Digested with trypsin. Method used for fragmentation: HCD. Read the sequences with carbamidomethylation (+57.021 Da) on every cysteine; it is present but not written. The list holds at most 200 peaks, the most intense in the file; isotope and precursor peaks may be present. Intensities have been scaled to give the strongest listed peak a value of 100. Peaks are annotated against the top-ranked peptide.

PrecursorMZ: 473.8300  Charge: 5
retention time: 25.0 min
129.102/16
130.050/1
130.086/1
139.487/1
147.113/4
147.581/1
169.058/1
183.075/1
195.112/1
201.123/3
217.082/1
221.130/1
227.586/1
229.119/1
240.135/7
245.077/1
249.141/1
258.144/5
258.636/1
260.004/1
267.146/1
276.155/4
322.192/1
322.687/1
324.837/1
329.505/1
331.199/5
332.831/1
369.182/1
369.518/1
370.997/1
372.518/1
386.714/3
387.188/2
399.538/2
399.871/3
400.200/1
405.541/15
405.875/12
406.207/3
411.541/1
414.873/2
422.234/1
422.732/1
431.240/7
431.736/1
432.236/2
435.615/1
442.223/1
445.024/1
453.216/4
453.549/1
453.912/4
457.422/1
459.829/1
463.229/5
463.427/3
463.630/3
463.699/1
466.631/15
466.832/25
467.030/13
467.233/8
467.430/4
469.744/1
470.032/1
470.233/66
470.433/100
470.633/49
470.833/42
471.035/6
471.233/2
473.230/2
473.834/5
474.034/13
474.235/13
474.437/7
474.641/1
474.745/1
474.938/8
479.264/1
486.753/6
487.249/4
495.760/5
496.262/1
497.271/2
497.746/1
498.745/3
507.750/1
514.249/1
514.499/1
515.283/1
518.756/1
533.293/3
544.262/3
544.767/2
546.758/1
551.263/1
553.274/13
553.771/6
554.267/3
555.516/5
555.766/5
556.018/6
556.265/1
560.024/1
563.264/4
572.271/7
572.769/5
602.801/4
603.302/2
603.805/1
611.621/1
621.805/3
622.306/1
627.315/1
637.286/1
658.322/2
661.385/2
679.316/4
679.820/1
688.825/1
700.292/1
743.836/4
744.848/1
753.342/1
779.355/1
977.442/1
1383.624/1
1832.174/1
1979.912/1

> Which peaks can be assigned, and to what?
147.113: y1+, 276.155: y2+, 533.293: y4+, 267.146: y4++, 661.385: y5+, 331.199: y5++, 431.240: y7++, 495.760: y8++, 553.274: y9++, 369.182: y9+++, 602.801: y10++, 1979.912: y16+, 258.144: b2+, 515.283: b4+, 387.188: b6++, 611.621: b15+++, 129.102: y1-H2O+, 130.086: y1-NH3+, 258.636: y4-NH3++, 322.192: y5-H2O++, 322.687: y5-NH3++, 386.714: y6-H2O++, 422.234: y7-H2O++, 486.753: y8-H2O++, 544.262: y9-H2O++, 658.322: y11-H2O++, 240.135: b2-H2O+, 497.271: b4-H2O+, 249.141: b4-H2O++, 442.223: b7-H2O++, 507.750: b8-H2O++, 572.271: b9-H2O++, 621.805: b10-H2O++, 679.316: b11-H2O++, 743.836: b12-H2O++, 779.355: b13-H2O++, 470.233: parent-H2O^5, 470.433: parent-NH3^5, 473.834: parent^5, 201.123: int. EV-CO, 217.082: int. DE-CO, 229.119: int. EV, 245.077: int. DE, 369.518: y9+++ isotope, 422.732: y7-H2O++ isotope, 470.633: parent-NH3^5 isotope, 470.833: parent-NH3^5 2nd isotope, 471.035: parent-NH3^5 3rd isotope, 474.034: parent^5 isotope, 474.235: parent^5 2nd isotope, 474.437: parent^5 3rd isotope, 496.262: y8++ isotope, 544.767: y9-H2O++ isotope, 553.771: y9++ isotope, 554.267: y9++ 2nd isotope, 572.769: b9-H2O++ isotope, 603.302: y10++ isotope, 603.805: y10++ 2nd isotope, 622.306: b10-H2O++ isotope, 679.820: b11-H2O++ isotope

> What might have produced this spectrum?
EKKEEEKMEVDEAEKKEEK, high, 90%

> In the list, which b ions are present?
b2, b4, b6 and b15.

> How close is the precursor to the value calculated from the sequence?
The error is -9.7 ppm, given a calculated m/z of 473.8346.

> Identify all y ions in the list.
y1, y2, y4, y5, y7, y8, y9, y10 and y16.